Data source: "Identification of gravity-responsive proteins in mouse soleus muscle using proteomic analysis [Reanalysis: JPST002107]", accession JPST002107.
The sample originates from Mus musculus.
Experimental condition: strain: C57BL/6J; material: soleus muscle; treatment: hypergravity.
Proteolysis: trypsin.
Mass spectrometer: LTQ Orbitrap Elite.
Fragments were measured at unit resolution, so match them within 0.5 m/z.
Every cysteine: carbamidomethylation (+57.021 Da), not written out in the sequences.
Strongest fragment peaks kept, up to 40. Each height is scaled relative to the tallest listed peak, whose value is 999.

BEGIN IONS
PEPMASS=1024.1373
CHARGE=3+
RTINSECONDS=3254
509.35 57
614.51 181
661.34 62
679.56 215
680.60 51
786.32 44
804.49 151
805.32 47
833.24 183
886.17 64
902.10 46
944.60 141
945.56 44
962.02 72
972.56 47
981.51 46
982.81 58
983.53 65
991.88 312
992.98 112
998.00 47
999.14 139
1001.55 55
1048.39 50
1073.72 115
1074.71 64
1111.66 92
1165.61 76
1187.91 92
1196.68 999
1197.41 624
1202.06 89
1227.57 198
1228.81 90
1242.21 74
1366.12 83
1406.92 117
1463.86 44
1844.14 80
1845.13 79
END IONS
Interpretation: GLP(ox)GPP(ox)GAP(ox)GPQGFQGPPGEPGEP(ox)GGSGPM(ox)GPR, probability 20%; GLP(ox)GPP(ox)GAP(ox)GPQGFQGPPGEPGEP(ox)GGSGP(ox)MGPR, probability 15%
Positional isomers that this scan does not fully resolve.
Annotated peaks for the leading candidate: 614.51 [y13²⁺], 679.56 [b8], 680.60 [b8+i], 804.49 [y17²⁺], 833.24 [y18²⁺], 944.60 [y10], 945.56 [y10+i], 999.14 [y21²⁺], 1073.72 [y11], 1111.66 [y23²⁺], 1187.91 [y25-H2O²⁺], 1196.68 [y25²⁺], 1227.57 [y13], 1406.92 [b15], 1463.86 [b16], 1844.14 [b20], 1845.13 [b20+i]